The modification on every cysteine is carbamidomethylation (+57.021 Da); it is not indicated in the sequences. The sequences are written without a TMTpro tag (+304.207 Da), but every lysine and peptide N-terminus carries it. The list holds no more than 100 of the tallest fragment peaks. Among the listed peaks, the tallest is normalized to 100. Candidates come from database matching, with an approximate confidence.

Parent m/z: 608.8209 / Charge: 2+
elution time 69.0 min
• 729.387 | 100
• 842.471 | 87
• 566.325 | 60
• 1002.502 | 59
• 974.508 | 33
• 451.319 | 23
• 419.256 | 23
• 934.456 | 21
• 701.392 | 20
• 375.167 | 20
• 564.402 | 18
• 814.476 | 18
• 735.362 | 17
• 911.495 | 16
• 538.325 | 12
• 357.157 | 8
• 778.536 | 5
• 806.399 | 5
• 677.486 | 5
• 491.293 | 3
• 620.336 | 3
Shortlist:
1. NFYLCPV (firm, 98%)
PTMs: only the fixed ones
Molecular formula: C51[13C]7H86N10[15N]2O14S
Theoretical neutral mass: 1215.6283 Da
Precursor mass error: -0.8 ppm
Share of listed intensity explained: 79%
From protein: Double-stranded RNA-specific adenosine deaminase (ADAR, P55265)
Location: 1220-1226
Fragment ions: 375.17 = y3, 419.26 = b1, 566.33 = b2, 729.39 = b3, 842.47 = b4, 1002.50 = b5, 357.16 = y3-H2O, 538.33 = a2, 701.39 = a3, 814.48 = a4, 974.51 = a5
Further peaks fit a co-eluting peptide: WEDAQITLLK (3+), giving 451.32 = y1, 564.40 = y2, 620.34 = b2, 677.49 = y3, 735.36 = b3, 778.54 = y4, 806.40 = b4, 934.46 = b5

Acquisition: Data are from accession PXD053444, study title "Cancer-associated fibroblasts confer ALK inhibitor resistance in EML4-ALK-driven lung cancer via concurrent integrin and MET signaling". Origin (species): Homo sapiens. Conditions of this sample: run type: fraction series; extract: whole proteome (no phospho-enrichment); tmt channels: vehicle (DMSO) or ALK inhibitor (AL1), monoculture or coculture with fibroblasts, 4 replicates each; fraction: 18. The peptides come from proteins digested with trypsin. Measured on Q Exactive.